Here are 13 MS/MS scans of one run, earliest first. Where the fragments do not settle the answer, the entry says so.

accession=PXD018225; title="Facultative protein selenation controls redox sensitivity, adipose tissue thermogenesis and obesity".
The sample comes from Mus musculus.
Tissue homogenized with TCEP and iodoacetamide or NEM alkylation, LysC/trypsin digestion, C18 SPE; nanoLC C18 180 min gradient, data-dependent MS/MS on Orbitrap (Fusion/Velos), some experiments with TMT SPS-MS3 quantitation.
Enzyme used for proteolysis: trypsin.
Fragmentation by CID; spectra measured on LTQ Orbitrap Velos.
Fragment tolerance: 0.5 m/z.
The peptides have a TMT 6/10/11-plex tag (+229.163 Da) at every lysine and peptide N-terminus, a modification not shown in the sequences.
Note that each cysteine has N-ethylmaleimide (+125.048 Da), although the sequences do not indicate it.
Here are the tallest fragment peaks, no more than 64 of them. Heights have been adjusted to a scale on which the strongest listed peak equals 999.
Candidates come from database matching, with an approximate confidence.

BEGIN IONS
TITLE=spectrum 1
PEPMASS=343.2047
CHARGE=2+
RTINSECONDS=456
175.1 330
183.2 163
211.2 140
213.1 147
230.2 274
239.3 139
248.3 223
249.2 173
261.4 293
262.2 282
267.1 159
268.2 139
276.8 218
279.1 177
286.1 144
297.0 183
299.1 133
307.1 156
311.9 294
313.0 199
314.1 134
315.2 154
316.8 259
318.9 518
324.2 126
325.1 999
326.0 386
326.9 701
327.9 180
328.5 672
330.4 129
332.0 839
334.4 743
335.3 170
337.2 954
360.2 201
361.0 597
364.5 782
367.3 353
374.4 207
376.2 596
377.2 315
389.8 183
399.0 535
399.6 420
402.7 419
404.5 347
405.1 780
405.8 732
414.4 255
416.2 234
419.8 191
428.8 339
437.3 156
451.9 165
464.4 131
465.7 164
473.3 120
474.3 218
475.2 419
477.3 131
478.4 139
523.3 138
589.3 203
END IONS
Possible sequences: no peptide assigned
Observed mass: 684.395 Da

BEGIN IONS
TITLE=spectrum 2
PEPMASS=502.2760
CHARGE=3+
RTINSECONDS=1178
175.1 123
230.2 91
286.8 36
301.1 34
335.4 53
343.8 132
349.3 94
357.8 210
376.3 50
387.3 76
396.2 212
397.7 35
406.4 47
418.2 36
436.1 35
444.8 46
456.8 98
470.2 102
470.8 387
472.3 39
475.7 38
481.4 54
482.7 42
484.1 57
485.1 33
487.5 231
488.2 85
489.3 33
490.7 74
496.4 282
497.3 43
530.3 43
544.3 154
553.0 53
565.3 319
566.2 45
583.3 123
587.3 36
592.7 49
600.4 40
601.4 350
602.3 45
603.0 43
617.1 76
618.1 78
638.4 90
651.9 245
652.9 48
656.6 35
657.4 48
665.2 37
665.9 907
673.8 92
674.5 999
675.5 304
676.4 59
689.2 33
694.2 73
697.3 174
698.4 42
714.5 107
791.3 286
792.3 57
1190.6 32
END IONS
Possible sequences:
1) RTLNPEFNER	99%
Mods: only the fixed ones | Precursor error: +4.3 ppm | Bond coverage: 7 of 9 | Observed mass: 1503.806 Da | Order not fixed by the main ion series: R1-L3
Interpreted peaks: 175.1 = y1, 357.8 = b4++, 396.2 = y6++, 406.4 = b5++, 418.2 = y3, 470.8 = b6++, 496.4 = prec-H2O+++, 544.3 = b7++, 565.3 = y4, 566.2 = y4 iso1, 583.3 = b3-NH3, 600.4 = b3, 601.4 = b8++, 665.9 = b9++, 694.2 = y5, 697.3 = b4-NH3, 698.4 = b4-NH3 iso1, 714.5 = b4, 791.3 = y6, 792.3 = y6 iso1

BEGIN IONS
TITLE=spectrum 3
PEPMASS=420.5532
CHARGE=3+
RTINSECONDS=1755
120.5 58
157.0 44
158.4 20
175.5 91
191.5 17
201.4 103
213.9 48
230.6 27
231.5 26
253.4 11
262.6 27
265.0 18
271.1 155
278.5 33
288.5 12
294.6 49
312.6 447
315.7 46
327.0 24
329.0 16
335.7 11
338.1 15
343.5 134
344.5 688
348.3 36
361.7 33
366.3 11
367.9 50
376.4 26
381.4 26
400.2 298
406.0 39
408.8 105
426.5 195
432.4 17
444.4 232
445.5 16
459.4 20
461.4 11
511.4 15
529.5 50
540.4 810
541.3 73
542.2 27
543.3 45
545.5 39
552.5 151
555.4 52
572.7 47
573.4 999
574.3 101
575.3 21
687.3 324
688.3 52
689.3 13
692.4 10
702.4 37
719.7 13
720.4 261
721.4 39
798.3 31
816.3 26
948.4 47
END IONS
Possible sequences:
1) ITEFCHR	99%
Mods: only the fixed ones | Precursor error: +3.7 ppm | Bond coverage: 6 of 6 | Observed mass: 1258.638 Da | Order not fixed by the main ion series: none
Interpreted peaks: 175.5 = y1, 271.1 = y3++, 312.6 = y2, 343.5 = b1, 344.5 = y4++, 400.2 = y5-H2O++ or y5-NH3++, 408.8 = y5++, 426.5 = b2-H2O, 444.4 = b2, 445.5 = b2 iso1, 540.4 = y3, 541.3 = y3 iso1, 543.3 = b6++, 545.5 = a3, 555.4 = b3-H2O, 573.4 = b3, 574.3 = b3 iso1, 687.3 = y4, 688.3 = y4 iso1, 720.4 = b4, 721.4 = b4 iso1, 816.3 = y5, 948.4 = b5

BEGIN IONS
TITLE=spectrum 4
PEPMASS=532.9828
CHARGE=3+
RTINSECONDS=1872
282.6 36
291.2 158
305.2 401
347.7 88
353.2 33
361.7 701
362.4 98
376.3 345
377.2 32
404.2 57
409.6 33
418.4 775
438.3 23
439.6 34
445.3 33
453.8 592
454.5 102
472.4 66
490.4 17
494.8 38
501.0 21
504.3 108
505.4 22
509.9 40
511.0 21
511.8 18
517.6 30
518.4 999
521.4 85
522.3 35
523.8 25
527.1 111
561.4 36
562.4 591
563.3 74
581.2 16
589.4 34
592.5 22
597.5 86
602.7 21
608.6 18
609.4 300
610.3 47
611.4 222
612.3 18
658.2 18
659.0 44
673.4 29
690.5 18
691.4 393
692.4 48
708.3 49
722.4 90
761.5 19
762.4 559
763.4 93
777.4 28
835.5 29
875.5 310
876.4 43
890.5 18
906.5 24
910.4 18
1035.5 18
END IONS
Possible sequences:
1) QNHLLAEWK	99%
Mods: only the fixed ones | Precursor error: +4.8 ppm | Bond coverage: 7 of 8 | Observed mass: 1595.927 Da | Order not fixed by the main ion series: Q1-N2
Interpreted peaks: 305.2 = b3++, 361.7 = b4++, 376.3 = y1, 377.2 = y1 iso1, 418.4 = b5++, 438.3 = y5++, 453.8 = b6++, 472.4 = b2, 494.8 = y6++, 518.4 = b7++, 527.1 = prec-H2O+++, 562.4 = y2, 609.4 = b3, 610.3 = b3 iso1, 611.4 = b8++ or y8-H2O++, 673.4 = y3-H2O, 691.4 = y3, 692.4 = y3 iso1, 722.4 = b4, 762.4 = y4, 763.4 = y4 iso1, 835.5 = b5, 875.5 = y5, 876.4 = y5 iso1, 906.5 = b6

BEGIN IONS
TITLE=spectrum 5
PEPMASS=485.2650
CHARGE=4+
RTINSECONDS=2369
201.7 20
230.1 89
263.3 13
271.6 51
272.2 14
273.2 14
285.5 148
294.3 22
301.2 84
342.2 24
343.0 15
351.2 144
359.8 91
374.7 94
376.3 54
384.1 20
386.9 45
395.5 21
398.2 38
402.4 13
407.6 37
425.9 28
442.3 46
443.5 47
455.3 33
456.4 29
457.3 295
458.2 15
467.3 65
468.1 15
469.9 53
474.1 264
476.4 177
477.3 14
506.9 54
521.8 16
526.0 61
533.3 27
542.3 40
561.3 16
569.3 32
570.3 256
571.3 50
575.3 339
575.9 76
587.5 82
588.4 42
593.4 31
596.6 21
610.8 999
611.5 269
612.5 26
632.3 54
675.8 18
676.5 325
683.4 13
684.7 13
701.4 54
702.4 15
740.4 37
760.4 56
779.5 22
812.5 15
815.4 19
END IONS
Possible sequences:
1) GGDLMSFLVASQTVQR	90%
Mods: only the fixed ones | Precursor error: +3.4 ppm | Bond coverage: 2 of 15 | Observed mass: 1937.031 Da | Order not fixed by the main ion series: G1-D3, L4-A10, S11-R16
Interpreted peaks: 230.1 = b3++, 359.8 = y6++, 575.3 = b9++ or y10++, 610.8 = b10++, 701.4 = y6-NH3, 702.4 = y6-NH3 iso1, 740.4 = y13++

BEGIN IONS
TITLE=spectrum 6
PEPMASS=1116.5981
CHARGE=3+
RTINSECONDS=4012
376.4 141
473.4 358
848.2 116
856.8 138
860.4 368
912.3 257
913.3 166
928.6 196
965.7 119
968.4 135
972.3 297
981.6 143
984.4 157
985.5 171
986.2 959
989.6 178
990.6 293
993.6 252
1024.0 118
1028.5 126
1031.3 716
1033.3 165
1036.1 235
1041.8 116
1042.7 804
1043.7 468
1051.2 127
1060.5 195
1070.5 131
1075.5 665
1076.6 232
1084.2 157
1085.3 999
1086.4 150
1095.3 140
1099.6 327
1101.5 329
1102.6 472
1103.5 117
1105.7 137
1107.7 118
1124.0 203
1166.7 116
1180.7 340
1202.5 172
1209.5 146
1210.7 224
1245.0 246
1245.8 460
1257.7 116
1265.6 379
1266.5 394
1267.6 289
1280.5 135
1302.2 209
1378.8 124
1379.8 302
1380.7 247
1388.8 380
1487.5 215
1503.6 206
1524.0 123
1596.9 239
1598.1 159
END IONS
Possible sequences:
1) NPQREEIIGNGEQQFIYIENGDVVK	90%
Mods: only the fixed ones | Precursor error: +4.8 ppm | Bond coverage: 10 of 24 | Observed mass: 3346.772 Da | Order not fixed by the main ion series: N1-I8, G11-Q13, N20-K25
Interpreted peaks: 848.2 = b13++, 860.4 = y6, 912.3 = b14++, 984.4 = y15++, 985.5 = b15++, 989.6 = y7, 1041.8 = y16++ or b16++, 1070.5 = y17++, 1102.6 = y8, 1103.5 = y8 iso1, 1124.0 = b17++, 1209.5 = b8, 1245.0 = b19++, 1265.6 = y9, 1266.5 = b9, 1267.6 = b9 iso1, 1378.8 = y10 or b22-H2O++

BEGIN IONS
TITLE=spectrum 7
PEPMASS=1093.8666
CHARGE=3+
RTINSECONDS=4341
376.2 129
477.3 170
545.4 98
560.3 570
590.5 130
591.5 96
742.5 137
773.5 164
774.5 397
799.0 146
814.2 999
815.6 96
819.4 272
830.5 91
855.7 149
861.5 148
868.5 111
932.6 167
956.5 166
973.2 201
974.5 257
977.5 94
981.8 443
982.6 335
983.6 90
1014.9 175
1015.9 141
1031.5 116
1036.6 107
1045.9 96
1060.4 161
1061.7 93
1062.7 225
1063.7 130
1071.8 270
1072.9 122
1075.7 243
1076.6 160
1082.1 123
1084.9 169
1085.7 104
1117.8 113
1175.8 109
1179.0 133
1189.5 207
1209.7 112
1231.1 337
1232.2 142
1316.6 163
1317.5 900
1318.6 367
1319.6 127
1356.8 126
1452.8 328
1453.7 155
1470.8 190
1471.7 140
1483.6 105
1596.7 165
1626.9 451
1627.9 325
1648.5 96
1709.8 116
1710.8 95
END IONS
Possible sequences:
1) SEPETTGEEQPSFSEVQQQLCNTK	90%
Mods: only the fixed ones | Precursor error: +3.8 ppm | Bond coverage: 9 of 23 | Observed mass: 3278.578 Da | Order not fixed by the main ion series: S1-T5, T6-E9, P11-S14, E15-V16, C21-N22
Interpreted peaks: 376.2 = y1, 477.3 = y2, 742.5 = b12-H2O++, 773.5 = b5, 819.4 = y4, 868.5 = b14++, 932.6 = y5, 981.8 = y14++, 1045.9 = y15++, 1060.4 = b8 or y6, 1189.5 = b9, 1231.1 = b20++, 1316.6 = y8, 1317.5 = b10, 1318.6 = b10 iso1, 1452.8 = b23++, 1483.6 = b12-H2O

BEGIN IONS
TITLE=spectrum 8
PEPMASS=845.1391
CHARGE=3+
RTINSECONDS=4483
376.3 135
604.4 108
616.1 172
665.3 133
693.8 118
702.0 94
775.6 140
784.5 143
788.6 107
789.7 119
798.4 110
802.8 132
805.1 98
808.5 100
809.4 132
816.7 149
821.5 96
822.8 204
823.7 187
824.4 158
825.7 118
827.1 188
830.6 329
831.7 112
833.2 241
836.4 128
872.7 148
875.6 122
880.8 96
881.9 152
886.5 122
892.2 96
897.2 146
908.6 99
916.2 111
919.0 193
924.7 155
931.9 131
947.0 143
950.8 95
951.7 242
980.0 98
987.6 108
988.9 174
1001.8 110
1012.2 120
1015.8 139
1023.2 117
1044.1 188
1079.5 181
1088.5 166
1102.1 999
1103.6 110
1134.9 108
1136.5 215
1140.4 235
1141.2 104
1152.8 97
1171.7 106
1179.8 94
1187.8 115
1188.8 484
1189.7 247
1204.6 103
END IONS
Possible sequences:
1) TPEQVAEEEYLLQELRK	90%
Mods: only the fixed ones | Precursor error: +4.5 ppm | Bond coverage: 8 of 16 | Observed mass: 2532.395 Da | Order not fixed by the main ion series: P2-V5, A6-E7, E8-L11, E14-L15
Interpreted peaks: 376.3 = y1, 775.6 = y10++, 784.5 = b5, 816.7 = b12++, 875.6 = y12++, 880.8 = b13++, 1001.8 = b15++, 1015.8 = y6, 1079.5 = b16++, 1102.1 = y16++

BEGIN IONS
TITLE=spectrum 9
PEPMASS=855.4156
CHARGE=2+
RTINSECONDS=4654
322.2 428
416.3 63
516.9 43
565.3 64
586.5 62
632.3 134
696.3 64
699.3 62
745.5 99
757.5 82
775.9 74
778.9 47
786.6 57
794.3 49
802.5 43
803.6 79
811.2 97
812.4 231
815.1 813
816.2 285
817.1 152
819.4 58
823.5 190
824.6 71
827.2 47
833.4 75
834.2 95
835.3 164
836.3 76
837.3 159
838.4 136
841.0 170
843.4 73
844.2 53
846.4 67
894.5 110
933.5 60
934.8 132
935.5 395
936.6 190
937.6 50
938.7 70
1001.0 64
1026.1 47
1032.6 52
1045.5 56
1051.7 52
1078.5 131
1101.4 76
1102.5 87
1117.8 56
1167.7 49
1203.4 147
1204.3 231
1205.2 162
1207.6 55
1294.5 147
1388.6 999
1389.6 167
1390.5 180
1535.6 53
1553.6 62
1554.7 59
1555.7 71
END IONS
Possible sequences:
1) WSELAGCTADFR	99%
Mods: only the fixed ones | Precursor error: +4.9 ppm | Bond coverage: 9 of 11 | Observed mass: 1708.817 Da | Order not fixed by the main ion series: T8-D10
Interpreted peaks: 322.2 = y2, 416.3 = b1, 632.3 = b3, 745.5 = b4, 819.4 = y6-H2O, 837.3 = y6, 846.4 = prec-H2O++, 894.5 = y7, 1078.5 = y9, 1101.4 = b7, 1207.6 = y10, 1294.5 = y11, 1388.6 = b10, 1389.6 = b10 iso1, 1535.6 = b11

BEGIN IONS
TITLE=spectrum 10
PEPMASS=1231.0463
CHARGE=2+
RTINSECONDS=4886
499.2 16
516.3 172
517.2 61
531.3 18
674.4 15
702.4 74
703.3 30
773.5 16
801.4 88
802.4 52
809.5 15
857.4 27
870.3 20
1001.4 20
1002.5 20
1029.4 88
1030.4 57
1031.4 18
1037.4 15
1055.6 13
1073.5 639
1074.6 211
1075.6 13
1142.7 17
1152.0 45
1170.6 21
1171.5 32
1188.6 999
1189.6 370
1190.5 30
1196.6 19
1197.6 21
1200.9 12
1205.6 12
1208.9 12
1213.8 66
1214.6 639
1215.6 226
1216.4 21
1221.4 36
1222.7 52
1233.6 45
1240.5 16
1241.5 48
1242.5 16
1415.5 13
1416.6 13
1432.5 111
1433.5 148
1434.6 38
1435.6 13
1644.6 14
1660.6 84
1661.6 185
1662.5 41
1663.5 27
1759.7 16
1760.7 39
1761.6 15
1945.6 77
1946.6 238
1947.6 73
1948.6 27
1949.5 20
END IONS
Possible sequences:
1) NGDWVCPNPSCGNMNFAR	90%
Mods: only the fixed ones | Precursor error: +6.8 ppm | Bond coverage: 6 of 17 | Observed mass: 2460.078 Da | Order not fixed by the main ion series: N1-D3, P7-N8, P9-S10, C11-R18
Interpreted peaks: 499.2 = b3-NH3, 516.3 = b3, 517.2 = b3 iso1, 702.4 = b4, 703.3 = b4 iso1, 801.4 = b5, 802.4 = b5 iso1, 1001.4 = a6, 1029.4 = b6, 1030.4 = b6 iso1, 1037.4 = y8, 1221.4 = y10, 1432.5 = y12, 1660.6 = y13, 1945.6 = y15

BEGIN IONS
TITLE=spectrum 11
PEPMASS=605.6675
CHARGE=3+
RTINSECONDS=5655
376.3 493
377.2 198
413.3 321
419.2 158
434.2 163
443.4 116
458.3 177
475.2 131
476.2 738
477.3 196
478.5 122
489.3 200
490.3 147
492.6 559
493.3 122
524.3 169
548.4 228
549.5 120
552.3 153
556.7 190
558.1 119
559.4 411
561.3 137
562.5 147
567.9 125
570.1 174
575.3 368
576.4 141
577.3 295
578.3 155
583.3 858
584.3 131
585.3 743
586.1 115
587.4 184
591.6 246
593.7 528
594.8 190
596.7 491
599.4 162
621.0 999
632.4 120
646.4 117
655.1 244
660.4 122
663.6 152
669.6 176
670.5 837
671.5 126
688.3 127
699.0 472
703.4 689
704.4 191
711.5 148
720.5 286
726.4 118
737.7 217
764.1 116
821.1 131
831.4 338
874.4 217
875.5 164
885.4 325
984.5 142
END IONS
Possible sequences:
1) LVQSCVQGAVGMLR	99%
Mods: only the fixed ones | Precursor error: +3.4 ppm | Bond coverage: 8 of 13 | Observed mass: 1813.981 Da | Order not fixed by the main ion series: L1-C5, M12-L13
Interpreted peaks: 419.2 = y3, 476.2 = y4, 477.3 = y4 iso1, 552.3 = b3-H2O, 556.7 = b7++, 575.3 = y5, 576.4 = y5 iso1, 585.3 = b8++, 621.0 = b9++, 646.4 = y6, 670.5 = b10++, 699.0 = b11++, 703.4 = y7, 704.4 = y7 iso1, 821.1 = b13++, 831.4 = y8, 885.4 = b5, 984.5 = b6

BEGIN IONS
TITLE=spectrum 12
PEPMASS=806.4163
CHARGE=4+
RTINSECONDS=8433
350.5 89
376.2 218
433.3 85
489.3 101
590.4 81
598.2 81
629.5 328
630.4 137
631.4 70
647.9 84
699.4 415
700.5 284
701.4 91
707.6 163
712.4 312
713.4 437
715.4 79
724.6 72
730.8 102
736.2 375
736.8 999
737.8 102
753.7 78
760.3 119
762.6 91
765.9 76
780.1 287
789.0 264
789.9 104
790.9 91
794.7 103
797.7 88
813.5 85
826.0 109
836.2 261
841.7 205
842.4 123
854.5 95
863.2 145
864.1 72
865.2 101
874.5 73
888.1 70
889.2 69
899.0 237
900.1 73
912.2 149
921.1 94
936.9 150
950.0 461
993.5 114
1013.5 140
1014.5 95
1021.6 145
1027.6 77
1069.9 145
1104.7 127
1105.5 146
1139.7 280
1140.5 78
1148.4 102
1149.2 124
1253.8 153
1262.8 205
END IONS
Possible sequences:
1) HVVQEEEDVQTAMACLASCPLLK	99%
Mods: only the fixed ones | Precursor error: +5.7 ppm | Bond coverage: 10 of 22 | Observed mass: 3221.636 Da | Order not fixed by the main ion series: H1-D8, Q10-T11, A12-A14, C15-L16, P20-L21
Interpreted peaks: 350.5 = y4++, 376.2 = y1, 489.3 = y2, 598.2 = b8++, 647.9 = b9++, 699.4 = y4, 753.7 = b11-H2O++, 762.6 = b11++, 789.0 = b12-H2O++, 854.5 = b13-H2O++, 899.0 = b14++, 1069.9 = b16++, 1105.5 = b17++, 1139.7 = b18-H2O++, 1148.4 = b18++, 1253.8 = b19-H2O++, 1262.8 = b19++

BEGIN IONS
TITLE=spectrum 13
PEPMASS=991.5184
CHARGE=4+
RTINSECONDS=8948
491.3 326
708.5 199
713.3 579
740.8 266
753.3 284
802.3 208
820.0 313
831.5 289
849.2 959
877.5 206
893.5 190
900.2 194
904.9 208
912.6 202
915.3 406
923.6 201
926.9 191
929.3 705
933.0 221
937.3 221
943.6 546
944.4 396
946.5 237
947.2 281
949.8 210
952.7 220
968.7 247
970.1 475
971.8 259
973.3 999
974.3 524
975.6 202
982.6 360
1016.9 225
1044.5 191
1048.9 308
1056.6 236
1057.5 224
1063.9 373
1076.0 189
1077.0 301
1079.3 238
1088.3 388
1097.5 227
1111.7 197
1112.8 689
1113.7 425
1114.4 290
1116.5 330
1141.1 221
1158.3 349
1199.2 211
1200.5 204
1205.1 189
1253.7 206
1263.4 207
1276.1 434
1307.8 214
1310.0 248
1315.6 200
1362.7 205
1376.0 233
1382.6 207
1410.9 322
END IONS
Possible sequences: unknown
Observed mass: 3962.044 Da